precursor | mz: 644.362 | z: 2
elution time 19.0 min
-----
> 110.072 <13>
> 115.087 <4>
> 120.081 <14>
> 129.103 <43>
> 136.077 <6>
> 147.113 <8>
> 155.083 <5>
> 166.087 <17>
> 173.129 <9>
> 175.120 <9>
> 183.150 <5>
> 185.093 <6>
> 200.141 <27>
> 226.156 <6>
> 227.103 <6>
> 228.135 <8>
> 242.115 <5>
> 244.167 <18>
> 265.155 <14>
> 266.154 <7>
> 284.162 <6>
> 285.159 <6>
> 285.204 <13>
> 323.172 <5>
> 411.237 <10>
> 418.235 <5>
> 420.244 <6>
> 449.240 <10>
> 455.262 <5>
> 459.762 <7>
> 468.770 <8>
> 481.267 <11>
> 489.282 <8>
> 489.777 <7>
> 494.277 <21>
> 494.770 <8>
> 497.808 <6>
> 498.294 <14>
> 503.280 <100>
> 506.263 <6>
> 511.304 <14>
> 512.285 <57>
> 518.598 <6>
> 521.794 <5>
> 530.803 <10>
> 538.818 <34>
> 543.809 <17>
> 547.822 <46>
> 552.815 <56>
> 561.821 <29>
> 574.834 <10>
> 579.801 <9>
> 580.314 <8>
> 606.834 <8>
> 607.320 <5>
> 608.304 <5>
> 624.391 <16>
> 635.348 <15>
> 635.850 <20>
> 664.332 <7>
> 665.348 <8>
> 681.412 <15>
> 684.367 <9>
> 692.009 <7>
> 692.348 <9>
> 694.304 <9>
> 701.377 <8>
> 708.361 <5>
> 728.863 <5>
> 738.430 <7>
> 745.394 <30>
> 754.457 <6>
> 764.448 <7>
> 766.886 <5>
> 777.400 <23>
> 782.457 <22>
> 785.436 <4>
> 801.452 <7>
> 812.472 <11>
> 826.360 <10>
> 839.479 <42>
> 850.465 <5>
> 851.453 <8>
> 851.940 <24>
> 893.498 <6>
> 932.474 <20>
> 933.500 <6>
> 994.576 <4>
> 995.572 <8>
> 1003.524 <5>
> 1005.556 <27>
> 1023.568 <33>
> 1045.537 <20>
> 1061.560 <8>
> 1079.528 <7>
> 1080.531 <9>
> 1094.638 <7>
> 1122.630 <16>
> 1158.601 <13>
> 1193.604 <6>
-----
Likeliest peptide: RKPELGTGPSVF 0.99
Intensity explained: 50%
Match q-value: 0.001
Protein match: Hdr-like menaquinol oxidoreductase iron-sulfur subunit 1 (DEACI_0675, A0A8S0XAK9)
Location: 252-263
Precursor neutral mass: 1286.709 Da
Termini: one end was not made by the enzyme
Matched peaks: 166.087 y1+, 265.155 y2+, 449.240 y4+, 506.263 y5+, 607.320 y6+, 664.332 y7+, 1003.524 y10+, 285.204 b2+, 511.304 b4+, 624.391 b5+, 681.412 b6+, 782.457 b7+, 839.479 b8+, 420.244 b8++, 468.770 b9++, 1023.568 b10+, 512.285 b10++, 1122.630 b11+, 561.821 b11++, 494.277 b4-NH3+, 764.448 b7-H2O+, 411.237 b8-H2O++, 459.762 b9-H2O++, 1005.556 b10-H2O+, 503.280 b10-H2O++, 552.815 b11-H2O++, 754.457 a7+, 995.572 a10+, 1094.638 a11+, 635.348 precursor-H2O++, 635.850 precursor-NH3++, 155.083 int. GP, 185.093 int. PS, 226.156 int. KP, 227.103 int. PE, 242.115 int. GPS, 266.154 int. PSV-H2O, 284.162 int. PSV, 120.081 Imm-F

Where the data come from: The sample originates from Acididesulfobacillus acetoxydans. Experimental condition: strain: DSM 29876; material: cells; medium: anoxic basal medium with glycerol and yeast extract; time: mid-exponential phase; treatment: nitrate as electron acceptor (20 mM nitrate). Protein digestion was performed with trypsin. Spectra were acquired by HCD fragmentation; the instrument was Orbitrap Exploris 480.